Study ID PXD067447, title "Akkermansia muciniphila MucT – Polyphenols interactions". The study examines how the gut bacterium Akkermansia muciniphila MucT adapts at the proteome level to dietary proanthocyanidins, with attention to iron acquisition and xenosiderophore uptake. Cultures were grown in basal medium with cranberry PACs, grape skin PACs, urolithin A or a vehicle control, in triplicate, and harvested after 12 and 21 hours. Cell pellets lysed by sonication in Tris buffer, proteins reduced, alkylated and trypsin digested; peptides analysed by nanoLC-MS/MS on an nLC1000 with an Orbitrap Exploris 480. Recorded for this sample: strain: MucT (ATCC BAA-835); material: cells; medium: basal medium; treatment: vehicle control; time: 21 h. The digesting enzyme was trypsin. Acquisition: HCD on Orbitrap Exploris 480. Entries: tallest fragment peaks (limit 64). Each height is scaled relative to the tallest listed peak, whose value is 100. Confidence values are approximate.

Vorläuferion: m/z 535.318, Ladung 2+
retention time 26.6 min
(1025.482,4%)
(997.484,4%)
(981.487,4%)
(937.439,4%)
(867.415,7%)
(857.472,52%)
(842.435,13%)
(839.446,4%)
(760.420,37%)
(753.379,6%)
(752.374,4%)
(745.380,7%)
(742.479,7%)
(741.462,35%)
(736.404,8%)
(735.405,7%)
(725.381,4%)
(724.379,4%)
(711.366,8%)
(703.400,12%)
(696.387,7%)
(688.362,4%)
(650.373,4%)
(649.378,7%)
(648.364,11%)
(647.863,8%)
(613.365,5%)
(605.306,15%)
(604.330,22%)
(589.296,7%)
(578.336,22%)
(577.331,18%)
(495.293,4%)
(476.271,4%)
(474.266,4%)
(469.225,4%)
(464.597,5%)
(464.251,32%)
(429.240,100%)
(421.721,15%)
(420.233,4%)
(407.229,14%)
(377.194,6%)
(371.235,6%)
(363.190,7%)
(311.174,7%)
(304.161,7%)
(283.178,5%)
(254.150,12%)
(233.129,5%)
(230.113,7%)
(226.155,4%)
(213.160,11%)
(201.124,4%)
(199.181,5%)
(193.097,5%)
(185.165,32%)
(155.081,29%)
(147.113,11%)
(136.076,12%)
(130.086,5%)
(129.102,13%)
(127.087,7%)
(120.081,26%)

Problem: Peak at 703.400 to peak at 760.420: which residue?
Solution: The distance between the peaks is 57.020, which fits the residue mass of glycine (G), 57.021.

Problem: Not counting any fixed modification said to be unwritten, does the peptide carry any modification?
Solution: No modifications to list.

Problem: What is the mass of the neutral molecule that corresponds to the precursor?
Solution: It is 1068.621 Da, since (m/z − 1.00728) × 2 gives that value.

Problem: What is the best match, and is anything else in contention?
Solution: VLPGVGALTDK
Confidence in the match: confident

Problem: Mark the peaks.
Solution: 429.240 (y9^2+), 857.472 (y9), 760.420 (y8), 185.165 (a2), 604.330 (y6), 129.102 (y1-H2O), 254.150 (internal PGV), 703.400 (y7), 147.113 (y1), 213.160 (b2), 311.174 (internal PGVG), 363.190 (y3), 130.086 (y1-NH3), 420.233 (y9-H2O^2+), 495.293 (internal PGVGAL), 476.271 (y4)
Probably mixed in: GYRVEFNSAIGPYK (3+), giving 377.194 (b3), 407.229 (y3), 464.251 (y4), 577.331 (y5), 605.306 (b5), 735.405 (y7), 752.374 (b6)